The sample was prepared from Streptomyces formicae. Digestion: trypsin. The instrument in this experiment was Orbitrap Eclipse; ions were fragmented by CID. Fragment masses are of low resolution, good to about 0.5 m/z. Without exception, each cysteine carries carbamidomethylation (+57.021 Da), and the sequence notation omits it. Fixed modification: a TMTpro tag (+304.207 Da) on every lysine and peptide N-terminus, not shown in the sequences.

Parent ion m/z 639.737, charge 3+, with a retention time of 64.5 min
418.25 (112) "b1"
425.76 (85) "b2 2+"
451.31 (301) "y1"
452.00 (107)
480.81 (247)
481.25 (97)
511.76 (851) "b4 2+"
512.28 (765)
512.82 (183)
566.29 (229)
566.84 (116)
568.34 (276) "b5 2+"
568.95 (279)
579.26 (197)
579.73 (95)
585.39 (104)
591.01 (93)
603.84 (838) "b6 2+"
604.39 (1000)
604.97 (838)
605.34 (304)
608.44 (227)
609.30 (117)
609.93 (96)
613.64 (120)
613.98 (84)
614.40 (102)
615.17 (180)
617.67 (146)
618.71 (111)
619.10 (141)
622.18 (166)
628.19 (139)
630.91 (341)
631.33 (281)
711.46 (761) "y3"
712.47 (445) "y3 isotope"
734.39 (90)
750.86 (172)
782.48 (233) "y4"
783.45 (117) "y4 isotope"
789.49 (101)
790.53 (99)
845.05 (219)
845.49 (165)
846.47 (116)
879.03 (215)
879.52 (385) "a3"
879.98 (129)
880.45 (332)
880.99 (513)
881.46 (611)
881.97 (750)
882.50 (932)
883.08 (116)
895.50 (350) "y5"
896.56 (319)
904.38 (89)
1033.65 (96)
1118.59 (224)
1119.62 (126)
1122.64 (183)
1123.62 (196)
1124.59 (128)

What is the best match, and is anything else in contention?
1. LKGDIAPYK (prob. 99%)

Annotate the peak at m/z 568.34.
m/z 568.34 is b5 2+: the first 5 residues (LKGDI), charge 2+.

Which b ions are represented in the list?
b1, b2, b4, b5 and b6.

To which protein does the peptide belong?
Uncharacterized protein (KY5_5137, A0A291QFD8), residues 46 to 54.